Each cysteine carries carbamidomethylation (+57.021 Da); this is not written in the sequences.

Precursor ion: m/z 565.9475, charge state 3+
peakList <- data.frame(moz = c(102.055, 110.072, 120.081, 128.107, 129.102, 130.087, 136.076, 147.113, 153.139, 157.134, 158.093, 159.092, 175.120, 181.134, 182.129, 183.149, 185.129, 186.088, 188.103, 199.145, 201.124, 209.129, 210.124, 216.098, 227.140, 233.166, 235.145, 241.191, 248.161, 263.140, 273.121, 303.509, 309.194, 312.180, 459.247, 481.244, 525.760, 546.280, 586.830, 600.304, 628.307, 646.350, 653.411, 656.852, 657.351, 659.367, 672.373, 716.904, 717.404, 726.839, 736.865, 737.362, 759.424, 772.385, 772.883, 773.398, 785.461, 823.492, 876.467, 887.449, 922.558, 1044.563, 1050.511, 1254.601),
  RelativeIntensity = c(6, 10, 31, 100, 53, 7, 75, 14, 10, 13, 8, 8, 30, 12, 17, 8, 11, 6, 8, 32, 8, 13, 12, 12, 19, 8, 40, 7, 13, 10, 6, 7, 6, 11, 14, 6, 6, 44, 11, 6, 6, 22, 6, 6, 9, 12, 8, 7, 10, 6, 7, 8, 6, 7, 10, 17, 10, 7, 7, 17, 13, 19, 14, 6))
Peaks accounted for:
immonium H 110.072
immonium F 120.081
a1 128.107
immonium Y 136.076
y1-NH3 158.093
y1 175.120
int. AN 186.088
int. NT-CO 188.103
a2 199.145
int. LS 201.124
b2-H2O 209.129
int. NT 216.098
b2 227.140
int. NTG 273.121
y2 312.180
y3 459.247
b5-H2O 481.244
y8^2 525.760
y4 546.280
b6-H2O 628.307
y5 659.367
y12-NH3^2 726.839
y6 773.398
y7 887.449
y8 1050.511
y10 1254.601
Putative peptide: (+42.01)-LANTGFYNNLSFHR
Match probability: 0.80
Precursor neutral mass: 1694.821 Da

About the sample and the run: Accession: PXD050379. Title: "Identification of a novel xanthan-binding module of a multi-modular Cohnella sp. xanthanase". Organism of origin: Cohnella sp. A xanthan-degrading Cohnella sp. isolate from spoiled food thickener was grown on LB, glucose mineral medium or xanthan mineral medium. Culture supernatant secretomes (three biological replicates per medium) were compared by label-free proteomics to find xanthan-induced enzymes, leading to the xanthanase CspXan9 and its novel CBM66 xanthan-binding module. Sample conditions: strain: 56 VKM B-36720; genome: JAZDQE000000000; material: culture supernatant (secretome); extract: in-gel tryptic digest. Digestion enzyme: trypsin. Peptides were fragmented with HCD and the spectra were recorded on Q Exactive HF.